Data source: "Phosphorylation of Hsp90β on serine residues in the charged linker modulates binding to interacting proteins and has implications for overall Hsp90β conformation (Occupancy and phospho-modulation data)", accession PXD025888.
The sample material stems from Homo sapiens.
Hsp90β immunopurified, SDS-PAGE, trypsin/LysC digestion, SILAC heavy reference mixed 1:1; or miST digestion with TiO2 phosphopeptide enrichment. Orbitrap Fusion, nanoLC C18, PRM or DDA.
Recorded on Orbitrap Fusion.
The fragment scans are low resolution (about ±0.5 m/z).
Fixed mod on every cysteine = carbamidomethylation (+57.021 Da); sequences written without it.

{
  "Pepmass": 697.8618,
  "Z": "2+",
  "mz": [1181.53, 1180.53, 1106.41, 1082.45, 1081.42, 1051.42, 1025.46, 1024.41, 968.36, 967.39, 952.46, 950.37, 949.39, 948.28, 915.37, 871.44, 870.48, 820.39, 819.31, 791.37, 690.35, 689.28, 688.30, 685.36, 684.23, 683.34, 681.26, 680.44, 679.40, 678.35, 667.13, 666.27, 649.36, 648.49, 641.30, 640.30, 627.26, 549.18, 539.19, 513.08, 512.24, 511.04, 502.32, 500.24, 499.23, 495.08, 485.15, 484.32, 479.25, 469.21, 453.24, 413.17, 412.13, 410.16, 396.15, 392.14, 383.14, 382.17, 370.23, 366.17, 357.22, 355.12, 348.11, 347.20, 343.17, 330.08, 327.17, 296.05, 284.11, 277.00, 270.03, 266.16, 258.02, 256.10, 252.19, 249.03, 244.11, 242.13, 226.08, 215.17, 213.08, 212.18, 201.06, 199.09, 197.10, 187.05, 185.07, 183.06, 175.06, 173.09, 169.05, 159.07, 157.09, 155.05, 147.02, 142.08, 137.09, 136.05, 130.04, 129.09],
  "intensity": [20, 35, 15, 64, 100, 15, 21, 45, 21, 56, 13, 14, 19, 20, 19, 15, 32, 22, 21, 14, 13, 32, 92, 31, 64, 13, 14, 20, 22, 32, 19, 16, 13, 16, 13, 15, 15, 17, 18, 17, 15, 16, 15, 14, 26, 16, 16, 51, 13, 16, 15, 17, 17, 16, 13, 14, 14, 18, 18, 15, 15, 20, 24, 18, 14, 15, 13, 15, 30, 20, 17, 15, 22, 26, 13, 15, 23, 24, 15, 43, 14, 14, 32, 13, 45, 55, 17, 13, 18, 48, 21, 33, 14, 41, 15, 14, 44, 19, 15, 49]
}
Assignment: LTVGGPWGQSQEK(+8)
Conf.: confident, 99%
Chemical formula: C55[13C]6H95N15[15N]2O20
Mass error: +0.7 ppm
Share of listed intensity explained: 41%
Protein: FYN-binding protein 1 (FYB1, O15117)
Position in protein: 320-332
Taxon: Homo sapiens
Observed mass: 1393.709 Da
Peak assignments: 155.05 [y1], 284.11 [y2], 412.13 [y3], 499.23 [y4], 627.26 [y5], 684.23 [y6], 870.48 [y7], 967.39 [y8], 484.32 [y8(2+)], 1024.41 [y9], 1081.42 [y10], 1180.53 [y11], 215.17 [b2], 137.09 [y1-18], 666.27 [y6-18], 197.10 [b2-18], 296.05 [b3-18], 410.16 [b5-18], 187.05 [a2], 343.17 [a4], 159.07 [imm. W], 685.36 [y6 13C], 871.44 [y7 13C], 968.36 [y8 13C], 1025.46 [y9 13C], 1082.45 [y10 13C], 1181.53 [y11 13C]